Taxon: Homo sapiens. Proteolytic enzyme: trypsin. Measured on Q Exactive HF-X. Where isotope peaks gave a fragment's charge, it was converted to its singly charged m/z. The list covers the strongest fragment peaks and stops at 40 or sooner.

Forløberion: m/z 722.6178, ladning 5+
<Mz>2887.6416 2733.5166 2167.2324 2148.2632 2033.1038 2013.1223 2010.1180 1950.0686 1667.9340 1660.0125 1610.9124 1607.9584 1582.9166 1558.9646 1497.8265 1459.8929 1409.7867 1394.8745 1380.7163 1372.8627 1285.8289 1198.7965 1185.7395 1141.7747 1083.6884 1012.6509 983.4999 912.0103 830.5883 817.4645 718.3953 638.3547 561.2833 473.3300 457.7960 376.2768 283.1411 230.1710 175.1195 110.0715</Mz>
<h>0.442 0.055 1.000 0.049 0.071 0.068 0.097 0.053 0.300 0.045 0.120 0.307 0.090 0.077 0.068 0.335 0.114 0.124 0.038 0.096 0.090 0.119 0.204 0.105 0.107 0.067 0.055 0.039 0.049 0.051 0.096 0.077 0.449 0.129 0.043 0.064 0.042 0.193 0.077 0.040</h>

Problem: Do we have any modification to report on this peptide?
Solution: Yes. What should be reported: a TMT 6/10/11-plex tag on the N-terminus, a TMT 6/10/11-plex tag on K28 and a TMT 6/10/11-plex tag on K30.

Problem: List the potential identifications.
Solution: (tmt)-TVSNSVPGRPVSSLGPGQTVSSSGPTIK(tmt)PK(tmt)
ID confidence: firm
Alternatives: none

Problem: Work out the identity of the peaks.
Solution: 230.1710 = whole tag, 283.1411 = int(PGQ), 376.2768 = y1, 473.3300 = y2, 718.3953 = b5, 817.4645 = b6, 830.5883 = y3, 1141.7747 = y6, 1198.7965 = y7, 1285.8289 = y8, 1372.8627 = y9, 1459.8929 = y10, 1497.8265 = b13, 1558.9646 = y11, 1582.9166 = a14, 1610.9124 = b14, 1660.0125 = y12, 1667.9340 = b15, 1950.0686 = b18, 2033.1038 = b19-18